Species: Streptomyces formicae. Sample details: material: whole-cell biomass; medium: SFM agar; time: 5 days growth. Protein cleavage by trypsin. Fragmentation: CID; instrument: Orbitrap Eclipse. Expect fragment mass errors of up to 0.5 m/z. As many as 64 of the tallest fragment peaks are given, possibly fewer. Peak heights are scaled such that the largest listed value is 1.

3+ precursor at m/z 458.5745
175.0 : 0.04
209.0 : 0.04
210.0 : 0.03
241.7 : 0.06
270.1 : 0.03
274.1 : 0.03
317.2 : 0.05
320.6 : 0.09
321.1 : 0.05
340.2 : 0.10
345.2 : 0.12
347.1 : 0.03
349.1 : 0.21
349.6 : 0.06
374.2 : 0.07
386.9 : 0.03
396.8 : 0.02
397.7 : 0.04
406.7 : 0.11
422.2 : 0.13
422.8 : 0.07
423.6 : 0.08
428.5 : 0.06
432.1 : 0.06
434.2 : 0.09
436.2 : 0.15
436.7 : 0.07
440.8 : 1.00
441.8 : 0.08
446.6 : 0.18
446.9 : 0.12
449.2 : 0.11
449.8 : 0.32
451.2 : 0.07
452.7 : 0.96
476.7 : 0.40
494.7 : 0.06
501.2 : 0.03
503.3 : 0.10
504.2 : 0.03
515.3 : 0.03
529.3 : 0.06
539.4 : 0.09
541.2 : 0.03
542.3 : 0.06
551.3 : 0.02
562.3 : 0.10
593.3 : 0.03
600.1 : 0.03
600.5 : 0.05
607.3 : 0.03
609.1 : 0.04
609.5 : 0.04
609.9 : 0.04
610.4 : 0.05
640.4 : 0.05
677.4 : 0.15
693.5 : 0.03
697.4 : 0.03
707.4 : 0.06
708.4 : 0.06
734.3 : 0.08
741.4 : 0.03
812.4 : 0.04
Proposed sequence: [TMTpro]-EQN[Deamidated]GTGHAVR (prob. 0.99)
Elemental formula: C50[13C]7H93N17[15N]2O20; Calculated mass: 1372.7020 Da; Cleavages seen: 8 of 9; Protein match: Bifunctional protein GlmU (glmU, A0ABY3WSI0); Position in protein: 81-90; Taxon: Streptomyces formicae; Stretches of unproven order: V9-R10
Peak identities: prec-H2O+++ (452.7); y7++ (349.1); b6++ (446.6); b3 (677.4); y3 (345.2); y8++ (406.7); y7-H2O++ (340.2); b2 (562.3); y6++ (320.6); b1 (434.2); y5 (539.4); b4 (734.3); y6 (640.4); y8 (812.4); y5++ (270.1); b7++ (515.3); y7 (697.4); y2 (274.1)